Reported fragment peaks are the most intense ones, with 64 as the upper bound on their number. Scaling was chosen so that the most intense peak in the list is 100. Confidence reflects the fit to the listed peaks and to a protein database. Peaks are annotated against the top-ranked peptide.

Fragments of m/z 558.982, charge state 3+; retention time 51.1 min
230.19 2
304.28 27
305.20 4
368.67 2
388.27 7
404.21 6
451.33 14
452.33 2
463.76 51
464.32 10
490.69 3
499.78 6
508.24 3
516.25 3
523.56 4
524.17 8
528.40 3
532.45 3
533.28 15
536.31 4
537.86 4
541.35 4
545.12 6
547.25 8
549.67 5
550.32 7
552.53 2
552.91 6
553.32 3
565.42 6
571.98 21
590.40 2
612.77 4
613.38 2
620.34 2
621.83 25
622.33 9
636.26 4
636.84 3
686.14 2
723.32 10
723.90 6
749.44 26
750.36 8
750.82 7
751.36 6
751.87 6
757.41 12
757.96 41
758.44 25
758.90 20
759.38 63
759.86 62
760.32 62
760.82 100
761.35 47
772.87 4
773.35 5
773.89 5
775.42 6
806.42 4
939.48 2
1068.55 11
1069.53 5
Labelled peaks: 451.33 y1 +K[TMTpro], 304.28 y2++ +R, 463.76 y5++ +GFD, 528.40 y6++ +E, 571.98 y7++ +S, 404.21 b1 +[TMTpro]-V, 533.28 b2 +E, 620.34 b3 +S, 749.44 b4 +E, 806.42 b5 +G, 1068.55 b7 +FD, 590.40 y2-NH3, 452.33 y1 isotope, 750.36 b4 isotope, 1069.53 b7 isotope
Peptide call: [TMTpro]-VESEGFDRK[TMTpro] 0.99
Molecular formula: C61[13C]14H121N15[15N]4O23
Backbone bonds with an ion: 7 of 8
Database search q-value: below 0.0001
Species: Streptomyces formicae
Measured neutral mass: 1673.924 Da
Order taken from the database: F6-D7

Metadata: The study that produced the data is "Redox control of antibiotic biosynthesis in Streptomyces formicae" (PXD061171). The sample derives from Streptomyces formicae. Experimental condition: material: whole-cell biomass; medium: SFM agar; time: 5 days growth. Enzyme used for proteolysis: trypsin. Data were collected with CID fragmentation on Orbitrap Eclipse. Fragments were measured at unit resolution, so match them within 0.5 m/z.